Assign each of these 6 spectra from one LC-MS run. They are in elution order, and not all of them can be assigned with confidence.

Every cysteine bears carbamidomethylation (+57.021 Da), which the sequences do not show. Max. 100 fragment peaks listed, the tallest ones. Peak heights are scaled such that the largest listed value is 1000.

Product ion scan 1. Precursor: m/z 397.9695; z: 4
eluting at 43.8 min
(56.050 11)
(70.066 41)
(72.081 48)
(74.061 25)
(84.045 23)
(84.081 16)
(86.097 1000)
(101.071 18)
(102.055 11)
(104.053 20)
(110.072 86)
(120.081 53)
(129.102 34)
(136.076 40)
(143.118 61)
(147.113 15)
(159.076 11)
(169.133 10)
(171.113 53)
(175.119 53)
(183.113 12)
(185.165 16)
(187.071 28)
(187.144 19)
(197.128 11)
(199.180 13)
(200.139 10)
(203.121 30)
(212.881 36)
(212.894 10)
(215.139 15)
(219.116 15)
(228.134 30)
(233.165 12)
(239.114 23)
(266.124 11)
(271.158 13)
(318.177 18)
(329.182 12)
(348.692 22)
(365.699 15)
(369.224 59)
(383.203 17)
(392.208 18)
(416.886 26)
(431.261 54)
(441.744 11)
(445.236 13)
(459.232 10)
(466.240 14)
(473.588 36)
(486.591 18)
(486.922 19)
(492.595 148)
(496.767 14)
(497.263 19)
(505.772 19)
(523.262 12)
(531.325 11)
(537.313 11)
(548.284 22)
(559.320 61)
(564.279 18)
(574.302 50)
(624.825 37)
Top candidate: none found

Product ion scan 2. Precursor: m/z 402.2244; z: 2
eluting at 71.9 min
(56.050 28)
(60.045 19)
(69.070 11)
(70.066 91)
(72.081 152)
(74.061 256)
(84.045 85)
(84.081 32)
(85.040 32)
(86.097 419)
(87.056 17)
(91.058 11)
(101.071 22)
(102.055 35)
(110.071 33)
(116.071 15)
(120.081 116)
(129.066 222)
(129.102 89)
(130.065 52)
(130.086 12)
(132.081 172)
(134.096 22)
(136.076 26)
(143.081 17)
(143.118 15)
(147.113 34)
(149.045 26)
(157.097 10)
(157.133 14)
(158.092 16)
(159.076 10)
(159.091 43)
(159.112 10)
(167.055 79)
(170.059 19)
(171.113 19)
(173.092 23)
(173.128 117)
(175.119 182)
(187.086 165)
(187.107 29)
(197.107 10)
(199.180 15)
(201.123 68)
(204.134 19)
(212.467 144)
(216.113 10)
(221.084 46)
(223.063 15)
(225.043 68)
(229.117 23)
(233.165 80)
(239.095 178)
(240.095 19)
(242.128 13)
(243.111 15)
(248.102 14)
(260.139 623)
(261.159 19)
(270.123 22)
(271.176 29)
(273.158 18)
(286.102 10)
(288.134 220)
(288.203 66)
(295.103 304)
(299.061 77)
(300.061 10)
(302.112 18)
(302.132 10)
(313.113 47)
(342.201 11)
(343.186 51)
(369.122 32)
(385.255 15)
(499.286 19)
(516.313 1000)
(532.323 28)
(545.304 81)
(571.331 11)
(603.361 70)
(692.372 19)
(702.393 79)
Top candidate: no confident match

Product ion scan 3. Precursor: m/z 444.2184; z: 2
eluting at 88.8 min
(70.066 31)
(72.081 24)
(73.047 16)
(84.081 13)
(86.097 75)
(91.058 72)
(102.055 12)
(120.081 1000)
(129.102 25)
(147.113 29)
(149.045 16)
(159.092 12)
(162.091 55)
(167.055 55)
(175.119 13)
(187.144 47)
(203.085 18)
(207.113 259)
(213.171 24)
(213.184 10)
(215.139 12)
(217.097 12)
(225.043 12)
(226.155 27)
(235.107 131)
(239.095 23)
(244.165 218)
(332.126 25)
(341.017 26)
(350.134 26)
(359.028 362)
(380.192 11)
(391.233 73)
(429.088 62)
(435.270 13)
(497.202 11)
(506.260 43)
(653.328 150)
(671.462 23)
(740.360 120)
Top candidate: no peptide assigned

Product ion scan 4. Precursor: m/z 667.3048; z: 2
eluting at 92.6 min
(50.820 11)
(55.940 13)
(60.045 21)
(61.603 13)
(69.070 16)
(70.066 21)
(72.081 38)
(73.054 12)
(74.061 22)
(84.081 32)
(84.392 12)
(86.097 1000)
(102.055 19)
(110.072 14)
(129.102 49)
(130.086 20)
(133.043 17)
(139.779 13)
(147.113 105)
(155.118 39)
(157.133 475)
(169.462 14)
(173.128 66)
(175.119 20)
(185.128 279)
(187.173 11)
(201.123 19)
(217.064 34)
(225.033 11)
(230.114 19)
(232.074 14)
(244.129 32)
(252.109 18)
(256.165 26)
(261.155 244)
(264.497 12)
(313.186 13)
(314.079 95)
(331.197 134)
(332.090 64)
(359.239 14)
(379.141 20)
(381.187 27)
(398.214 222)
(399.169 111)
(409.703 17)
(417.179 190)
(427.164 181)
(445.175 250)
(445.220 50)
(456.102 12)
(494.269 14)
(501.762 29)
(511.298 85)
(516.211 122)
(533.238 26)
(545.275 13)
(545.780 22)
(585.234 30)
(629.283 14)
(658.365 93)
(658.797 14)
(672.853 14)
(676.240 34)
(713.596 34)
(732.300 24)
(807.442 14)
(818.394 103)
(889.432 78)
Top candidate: no reliable match

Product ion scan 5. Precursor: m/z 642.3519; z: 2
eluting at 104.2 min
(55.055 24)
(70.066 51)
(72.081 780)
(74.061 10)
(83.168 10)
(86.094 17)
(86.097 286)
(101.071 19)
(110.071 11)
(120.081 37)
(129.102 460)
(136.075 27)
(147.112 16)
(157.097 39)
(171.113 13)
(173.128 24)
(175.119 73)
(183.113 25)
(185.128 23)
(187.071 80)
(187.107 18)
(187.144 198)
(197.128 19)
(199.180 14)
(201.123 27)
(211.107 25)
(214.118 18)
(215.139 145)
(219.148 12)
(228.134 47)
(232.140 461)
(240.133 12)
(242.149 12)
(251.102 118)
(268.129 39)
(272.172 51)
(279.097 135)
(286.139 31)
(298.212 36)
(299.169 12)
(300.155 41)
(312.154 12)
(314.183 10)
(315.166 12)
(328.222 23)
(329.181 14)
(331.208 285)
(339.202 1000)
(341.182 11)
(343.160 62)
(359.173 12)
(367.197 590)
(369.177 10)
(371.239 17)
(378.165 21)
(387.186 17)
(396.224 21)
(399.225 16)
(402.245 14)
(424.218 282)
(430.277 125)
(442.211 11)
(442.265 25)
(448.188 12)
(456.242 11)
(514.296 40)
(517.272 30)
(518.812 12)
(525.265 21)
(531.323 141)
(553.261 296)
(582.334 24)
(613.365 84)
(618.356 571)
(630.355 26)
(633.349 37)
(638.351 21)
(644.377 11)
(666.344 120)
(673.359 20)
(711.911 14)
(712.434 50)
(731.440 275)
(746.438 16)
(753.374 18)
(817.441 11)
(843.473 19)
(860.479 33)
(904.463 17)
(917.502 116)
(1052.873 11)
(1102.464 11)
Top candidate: no confident match

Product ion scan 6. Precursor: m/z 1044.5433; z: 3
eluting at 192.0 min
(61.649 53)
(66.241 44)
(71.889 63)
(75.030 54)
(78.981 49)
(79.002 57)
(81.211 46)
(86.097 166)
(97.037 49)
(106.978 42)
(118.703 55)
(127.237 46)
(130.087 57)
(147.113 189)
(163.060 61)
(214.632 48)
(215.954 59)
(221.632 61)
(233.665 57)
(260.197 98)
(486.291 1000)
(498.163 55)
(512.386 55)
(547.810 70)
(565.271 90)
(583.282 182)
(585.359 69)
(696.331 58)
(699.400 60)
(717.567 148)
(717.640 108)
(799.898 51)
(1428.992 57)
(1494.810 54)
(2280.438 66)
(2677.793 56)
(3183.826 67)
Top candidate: [-17.0265]-QSVDWWGEVVQLHLNGEVTIKLANGDLK
Confidence: toss-up, 60%
Also possible: none of these, toss-up, 40%
Matched peaks:
y9^2+	486.29
y1	147.11
Imm-L/I	86.10
y2	260.20
y1-NH3	130.09

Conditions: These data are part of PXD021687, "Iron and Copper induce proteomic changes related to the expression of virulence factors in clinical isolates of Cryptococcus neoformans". The sample under study is from Cryptococcus neoformans VNI. Proteins were cut into peptides with trypsin. Recorded on Q Exactive HF.